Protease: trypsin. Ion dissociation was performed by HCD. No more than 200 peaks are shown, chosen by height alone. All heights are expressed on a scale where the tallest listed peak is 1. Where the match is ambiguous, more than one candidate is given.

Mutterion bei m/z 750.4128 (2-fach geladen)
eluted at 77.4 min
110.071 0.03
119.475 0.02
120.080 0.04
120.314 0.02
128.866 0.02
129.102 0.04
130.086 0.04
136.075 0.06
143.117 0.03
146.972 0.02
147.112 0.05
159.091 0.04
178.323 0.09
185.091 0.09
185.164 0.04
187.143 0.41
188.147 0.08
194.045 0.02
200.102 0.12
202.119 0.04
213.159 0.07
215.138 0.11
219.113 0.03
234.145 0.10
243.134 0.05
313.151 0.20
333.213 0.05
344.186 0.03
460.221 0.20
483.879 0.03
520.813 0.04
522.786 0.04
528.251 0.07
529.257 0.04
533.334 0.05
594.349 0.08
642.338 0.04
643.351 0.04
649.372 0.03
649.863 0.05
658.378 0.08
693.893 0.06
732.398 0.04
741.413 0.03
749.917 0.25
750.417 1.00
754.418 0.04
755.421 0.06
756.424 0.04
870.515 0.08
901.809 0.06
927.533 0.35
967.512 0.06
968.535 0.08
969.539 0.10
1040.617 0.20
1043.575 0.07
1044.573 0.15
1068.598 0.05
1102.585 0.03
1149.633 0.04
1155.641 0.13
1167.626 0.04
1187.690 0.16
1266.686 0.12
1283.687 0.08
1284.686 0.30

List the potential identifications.
(ac)-AAQFIGSHISLVSK
P(correct): 0.99

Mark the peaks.
m/z 147.112: y1
m/z 234.145: y2
m/z 333.213: y3
m/z 533.334: y5
m/z 870.515: y8
m/z 927.533: y9
m/z 1040.617: y10
m/z 520.813: y10^2
m/z 1187.690: y11
m/z 594.349: y11^2
m/z 658.378: y12^2
m/z 693.893: y13^2
m/z 185.091: b2
m/z 313.151: b3
m/z 460.221: b4
m/z 967.512: b9
m/z 1167.626: b11
m/z 1266.686: b12
m/z 129.102: y1-18
m/z 130.086: y1-17
m/z 649.372: y12-18^2
m/z 649.863: y12-17^2
m/z 1149.633: b11-18
m/z 741.413: parent-18^2
m/z 750.417: parent^2
m/z 185.164: internal LV-28
m/z 213.159: internal LV
m/z 110.071: imm(H)
m/z 120.080: imm(F)

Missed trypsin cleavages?
None present.